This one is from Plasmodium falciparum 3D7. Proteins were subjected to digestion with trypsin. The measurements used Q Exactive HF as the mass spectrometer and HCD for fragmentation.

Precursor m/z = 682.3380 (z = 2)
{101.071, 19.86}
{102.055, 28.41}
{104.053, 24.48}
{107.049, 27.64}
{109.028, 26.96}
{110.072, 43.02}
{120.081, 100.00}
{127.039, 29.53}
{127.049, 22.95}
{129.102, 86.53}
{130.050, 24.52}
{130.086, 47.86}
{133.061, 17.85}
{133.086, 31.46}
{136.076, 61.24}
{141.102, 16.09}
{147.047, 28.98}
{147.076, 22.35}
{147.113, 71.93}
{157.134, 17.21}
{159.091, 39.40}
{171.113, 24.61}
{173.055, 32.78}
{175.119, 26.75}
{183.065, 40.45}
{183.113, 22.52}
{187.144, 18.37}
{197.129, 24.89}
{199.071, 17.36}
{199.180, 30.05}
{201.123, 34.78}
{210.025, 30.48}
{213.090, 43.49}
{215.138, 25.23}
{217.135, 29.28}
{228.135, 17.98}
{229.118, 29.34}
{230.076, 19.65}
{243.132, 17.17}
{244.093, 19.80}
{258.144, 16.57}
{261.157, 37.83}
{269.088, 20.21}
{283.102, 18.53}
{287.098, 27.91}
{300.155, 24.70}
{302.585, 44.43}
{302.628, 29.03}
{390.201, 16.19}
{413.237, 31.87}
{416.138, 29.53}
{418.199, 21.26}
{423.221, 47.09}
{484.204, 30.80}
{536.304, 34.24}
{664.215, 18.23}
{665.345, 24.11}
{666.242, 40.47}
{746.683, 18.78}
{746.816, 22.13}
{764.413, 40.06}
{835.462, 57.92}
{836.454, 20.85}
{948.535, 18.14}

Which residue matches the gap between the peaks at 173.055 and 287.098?
The match is asparagine (N): gap 114.043, residue mass 114.043.

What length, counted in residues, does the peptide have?
Its length is 12 residues.

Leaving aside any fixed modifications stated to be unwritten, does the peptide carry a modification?
The answer is no.

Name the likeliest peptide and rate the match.
DGNELAVELFEK
How sure: 99%
Alternatives: none found

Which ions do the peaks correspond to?
147.11 → y1
423.22 → y3
536.30 → y4
665.35 → y5
764.41 → y6
835.46 → y7
948.54 → y8
173.06 → b2
287.10 → b3
416.14 → b4
129.10 → y1-H2O
130.09 → y1-NH3
258.14 → y2-H2O
269.09 → b3-H2O
300.16 → internal-AVE
390.20 → internal-ELF
413.24 → internal-ELAV
102.06 → Imm-E
120.08 → Imm-F